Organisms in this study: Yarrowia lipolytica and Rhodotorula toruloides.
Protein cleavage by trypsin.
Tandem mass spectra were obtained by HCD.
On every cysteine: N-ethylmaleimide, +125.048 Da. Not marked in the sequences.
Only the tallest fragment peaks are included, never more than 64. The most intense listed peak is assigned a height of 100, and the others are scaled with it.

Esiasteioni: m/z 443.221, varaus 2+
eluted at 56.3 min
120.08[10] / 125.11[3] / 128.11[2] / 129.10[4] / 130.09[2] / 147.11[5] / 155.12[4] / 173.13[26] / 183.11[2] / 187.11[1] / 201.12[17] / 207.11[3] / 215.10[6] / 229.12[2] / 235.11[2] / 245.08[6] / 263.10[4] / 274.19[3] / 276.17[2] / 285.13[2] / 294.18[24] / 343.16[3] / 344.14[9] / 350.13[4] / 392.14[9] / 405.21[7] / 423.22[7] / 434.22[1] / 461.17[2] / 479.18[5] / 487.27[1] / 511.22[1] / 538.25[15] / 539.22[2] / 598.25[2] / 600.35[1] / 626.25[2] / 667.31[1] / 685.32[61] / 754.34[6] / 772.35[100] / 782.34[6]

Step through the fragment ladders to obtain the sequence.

With m/z 443.221 and charge 2+, the precursor has a neutral mass of 884.427 Da.

y series from the C-terminal end, starting value H2O + H+ (19.018):
y1 147.11: +128.09 = K
y2 294.18: +147.07 = F
y3 423.22: +129.04 = E
y4 538.25: +115.03 = D
y5 685.32: +147.07 = F
y6 772.35: +87.03 = S
Interval from the last y ion to the full peptide (MH+): 113.08 = L/I

The match is the peptide LSFDEFK. Its calculated mass is 884.428 Da. Telling L from I takes more than these masses.

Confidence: secure, 99%
Fragment assignments: 772.35 = y6, 685.32 = y5, 173.13 = a2, 294.18 = y2, 201.12 = b2, 538.25 = y4, 120.08 = immonium F, 392.14 = int(FDE), 423.22 = y3, 405.21 = y3-H2O, 245.08 = int(DE), 754.34 = y6-H2O, 479.18 = int(SFDE), 147.11 = y1, 129.10 = y1-H2O, 263.10 = int(FD), 350.13 = int(SFD), 343.16 = y5++, 207.11 = int(SF-CO), 276.17 = y2-H2O, 235.11 = int(SF), 539.22 = int(FDEF), 130.09 = y1-NH3, 183.11 = b2-H2O, 667.31 = y5-H2O, 434.22 = p-H2O++